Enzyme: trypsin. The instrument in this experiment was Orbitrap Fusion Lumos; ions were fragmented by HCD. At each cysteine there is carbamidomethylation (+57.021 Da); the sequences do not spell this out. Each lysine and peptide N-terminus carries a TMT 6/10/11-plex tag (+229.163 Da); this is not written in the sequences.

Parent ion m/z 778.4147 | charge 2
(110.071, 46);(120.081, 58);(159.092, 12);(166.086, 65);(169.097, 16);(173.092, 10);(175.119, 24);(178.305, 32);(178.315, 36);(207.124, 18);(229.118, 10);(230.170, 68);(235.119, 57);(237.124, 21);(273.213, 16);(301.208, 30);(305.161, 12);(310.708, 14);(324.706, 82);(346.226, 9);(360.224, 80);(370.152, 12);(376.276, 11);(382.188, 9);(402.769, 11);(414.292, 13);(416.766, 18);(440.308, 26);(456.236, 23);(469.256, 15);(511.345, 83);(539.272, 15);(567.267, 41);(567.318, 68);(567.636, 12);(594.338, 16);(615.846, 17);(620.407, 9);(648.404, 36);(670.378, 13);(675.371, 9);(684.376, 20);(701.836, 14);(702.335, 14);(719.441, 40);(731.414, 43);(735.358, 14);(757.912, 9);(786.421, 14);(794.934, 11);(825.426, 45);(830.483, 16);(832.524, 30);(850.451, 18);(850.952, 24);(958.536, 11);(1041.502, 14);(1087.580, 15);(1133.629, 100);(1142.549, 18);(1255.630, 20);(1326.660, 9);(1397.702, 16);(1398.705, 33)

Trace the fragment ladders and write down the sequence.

With a charge of 2+, the precursor at m/z 778.4147 amounts to 1554.815 Da as a neutral molecule.

For the y series, read from the C-terminus and start from water plus a proton (19.018):
y1 175.119: +156.101 = R
y3 469.256: +294.137 = a mass that would fit F + F
y ion 825.426: +356.170 = a gap, not read here
y ion 1041.502: +216.076 = a gap that could be D + T, or E + S
y ion 1142.549: +101.047 = T
y ion 1255.630: +113.081 = L/I
The gap from the last y ion to the whole peptide (MH+) is 300.19, which corresponds to A with the terminal +229.16

b series from the N-terminal end, starting value H+ (1.007):
b1 301.208: +300.201 = A with the terminal +229.16
b2 414.292: +113.084 = L/I
b ion 731.414: +317.122 = a gap that could be M + W
b ion 830.483: +99.069 = V
b ion 958.536: +128.053 = Q
b ion 1087.580: +129.044 = E
Subtracting water and the last b ion from MH+: 450.23 = a gap, not read here

That gives ALT{216.076}VQE{294.137}R; these steps do not settle the rest. Each L may be isoleucine.

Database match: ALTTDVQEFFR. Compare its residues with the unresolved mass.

TD accounts for the 216.076 gap (calc. 216.075).
FF accounts for the 294.137 gap (calc. 294.137).
The peptide's calculated mass is 1554.824 Da.

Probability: 90%
Interpreted peaks: 120.081 -> immonium F, 175.119 -> y1, 230.170 -> cleaved tag, 273.213 -> a1, 301.208 -> b1, 305.161 -> y2-NH3, 414.292 -> b2, 469.256 -> y3, 731.414 -> b5, 825.426 -> y6, 830.483 -> b6, 958.536 -> b7, 1041.502 -> y8, 1087.580 -> b8, 1142.549 -> y9, 1255.630 -> y10